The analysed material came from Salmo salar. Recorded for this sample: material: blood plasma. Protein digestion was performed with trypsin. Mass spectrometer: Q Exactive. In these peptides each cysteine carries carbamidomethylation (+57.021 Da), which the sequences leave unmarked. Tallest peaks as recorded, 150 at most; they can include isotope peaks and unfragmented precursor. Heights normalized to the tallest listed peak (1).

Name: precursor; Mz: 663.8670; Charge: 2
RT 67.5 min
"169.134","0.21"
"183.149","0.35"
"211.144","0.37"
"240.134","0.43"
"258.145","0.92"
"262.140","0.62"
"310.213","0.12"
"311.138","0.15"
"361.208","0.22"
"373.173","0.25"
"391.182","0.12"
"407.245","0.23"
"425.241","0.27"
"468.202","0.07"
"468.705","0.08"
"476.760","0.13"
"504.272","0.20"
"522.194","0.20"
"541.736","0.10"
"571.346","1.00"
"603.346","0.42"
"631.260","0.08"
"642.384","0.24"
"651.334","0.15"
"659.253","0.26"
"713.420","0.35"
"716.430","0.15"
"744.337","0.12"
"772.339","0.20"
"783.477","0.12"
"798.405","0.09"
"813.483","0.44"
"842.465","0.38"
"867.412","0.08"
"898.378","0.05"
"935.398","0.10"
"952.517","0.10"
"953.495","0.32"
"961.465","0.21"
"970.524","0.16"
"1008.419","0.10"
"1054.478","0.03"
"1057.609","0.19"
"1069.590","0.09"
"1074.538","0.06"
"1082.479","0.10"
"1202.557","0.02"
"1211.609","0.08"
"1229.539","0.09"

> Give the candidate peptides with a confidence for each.
SGLVQEAAPLVDK
Chance of being right: 0.99

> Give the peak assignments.
262.14,y2
361.21,y3
571.35,y5
642.38,y6
713.42,y7
842.47,y8
970.52,y9
1069.59,y10
258.15,b3
952.52,y9-H2O
953.50,y9-NH3
476.76,y9-H2O++
240.13,b3-H2O
183.15,internal PL-CO
211.14,internal PL
310.21,internal PLV
425.24,internal PLVD

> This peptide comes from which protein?
Apolipoprotein A-II (LOC106605687, A0A1S3RYP1), residues 133 to 145 (other genes whose proteins hold it: 1).

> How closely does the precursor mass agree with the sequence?
The m/z calculates to 663.8668, so the error is +0.3 ppm.

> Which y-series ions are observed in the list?
y2, y3, y5, y6, y7, y8, y9 and y10.